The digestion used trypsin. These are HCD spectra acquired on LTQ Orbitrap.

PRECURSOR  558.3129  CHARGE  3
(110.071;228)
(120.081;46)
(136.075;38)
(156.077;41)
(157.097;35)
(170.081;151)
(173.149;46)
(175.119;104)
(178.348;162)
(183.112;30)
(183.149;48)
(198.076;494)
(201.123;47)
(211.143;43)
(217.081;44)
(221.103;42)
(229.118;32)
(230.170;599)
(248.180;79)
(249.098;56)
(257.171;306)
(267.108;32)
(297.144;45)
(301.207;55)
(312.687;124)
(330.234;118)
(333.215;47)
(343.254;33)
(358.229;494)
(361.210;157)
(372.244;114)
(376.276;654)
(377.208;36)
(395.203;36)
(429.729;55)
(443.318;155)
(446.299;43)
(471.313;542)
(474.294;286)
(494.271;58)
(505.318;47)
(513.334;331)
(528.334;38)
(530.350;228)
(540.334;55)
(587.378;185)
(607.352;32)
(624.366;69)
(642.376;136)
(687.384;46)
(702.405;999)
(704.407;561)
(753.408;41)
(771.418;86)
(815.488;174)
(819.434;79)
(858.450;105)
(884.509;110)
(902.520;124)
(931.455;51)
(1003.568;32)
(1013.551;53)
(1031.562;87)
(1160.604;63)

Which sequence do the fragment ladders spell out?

The neutral mass calculated from the precursor m/z 558.3129 and charge 3+ is 1671.917 Da.

Beginning at water plus a proton (19.018), read the y ions from the C-terminus:
y1 376.276: +357.258 = K(+229.16)
y2 513.334: +137.058 = H
y3 642.376: +129.042 = E
y4 771.418: +129.042 = E
y5 858.450: +87.032 = S
Remainder from the last y ion to MH+: 814.47 = unidentified residues

b ladder, starting at 1.007 for a proton, read from the N-terminus:
b1 361.210: +360.203 = M with the terminal +229.16
b2 474.294: +113.084 = L/I
b3 587.378: +113.084 = L/I
b4 702.405: +115.027 = D
b5 815.488: +113.083 = L/I
b6 902.520: +87.032 = S
b7 1031.562: +129.042 = E
b8 1160.604: +129.042 = E
How far from the last b ion to MH+ minus water? 494.31 = maybe H + K(+229.16); order not shown

The spectrum is assigned to [TMT6plex]-MLLDLSEEHK[TMT6plex], calculated mass 1671.927 Da. Caveat: nothing in these steps tells L from I.

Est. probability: 99%
Annotation: {"376.276": "y1+", "513.334": "y2+", "257.171": "y2++", "642.376": "y3+", "771.418": "y4+", "858.450": "y5+", "429.729": "y5++", "361.210": "b1+", "474.294": "b2+", "587.378": "b3+", "702.405": "b4+", "815.488": "b5+", "902.520": "b6+", "1031.562": "b7+", "1160.604": "b8+", "624.366": "y3-H2O+", "312.687": "y3-H2O++", "753.408": "y4-H2O+", "377.208": "y4-H2O++", "884.509": "b6-H2O+", "1013.551": "b7-H2O+", "333.215": "a1+", "446.299": "a2+", "1003.568": "a7+", "183.112": "LS-H2O internal", "201.123": "LS internal", "217.081": "SE internal", "229.118": "LD internal", "249.098": "EH-H2O internal", "267.108": "EH internal", "110.071": "imm H", "230.170": "whole tag"}